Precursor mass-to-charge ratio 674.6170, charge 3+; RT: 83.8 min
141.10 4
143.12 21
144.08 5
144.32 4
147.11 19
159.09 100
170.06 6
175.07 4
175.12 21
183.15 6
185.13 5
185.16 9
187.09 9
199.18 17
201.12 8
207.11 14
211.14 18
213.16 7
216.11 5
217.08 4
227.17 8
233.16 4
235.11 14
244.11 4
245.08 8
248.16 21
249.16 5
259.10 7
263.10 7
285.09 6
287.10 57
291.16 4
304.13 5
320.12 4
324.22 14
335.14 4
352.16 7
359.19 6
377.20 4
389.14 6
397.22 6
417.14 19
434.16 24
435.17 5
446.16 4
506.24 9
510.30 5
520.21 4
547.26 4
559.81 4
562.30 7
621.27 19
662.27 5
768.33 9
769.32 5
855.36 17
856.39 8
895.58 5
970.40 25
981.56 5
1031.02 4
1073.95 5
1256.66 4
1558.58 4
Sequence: (+57.02)-NDFIDFGWDSFDEETK
Est. probability: 0.65
Other candidates: ND(+57.02)FIDFGWDSFDEETK (confidence 0.10); none of these (confidence 0.25)
Measured neutral mass: 2020.829 Da
Interpreted peaks for the leading candidate:
  147.11 y1
  248.16 y2
  377.20 y3
  506.24 y4
  621.27 y5
  768.33 y6
  855.36 y7
  970.40 y8
  287.10 b2
  434.16 b3
  662.27 b5
  359.19 y3-H2O
  417.14 b3-NH3
  144.08 a1
  259.10 a2
  207.11 int SF-CO
  216.11 int GW-CO
  217.08 int DE-CO
  235.11 int SF
  244.11 int GW
  245.08 int DE
  263.10 int DF
  320.12 int DFG
  389.14 int WDS
  446.16 int GWDS
  159.09 immonium W

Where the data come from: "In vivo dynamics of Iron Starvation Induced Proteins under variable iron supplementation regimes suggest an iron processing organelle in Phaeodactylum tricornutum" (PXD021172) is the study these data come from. In terms of species, the sample is from Phaeodactylum tricornutum. Experimental condition: material: cells. The protein sample was treated with trypsin for digestion. Analysis was carried out on Q Exactive Plus.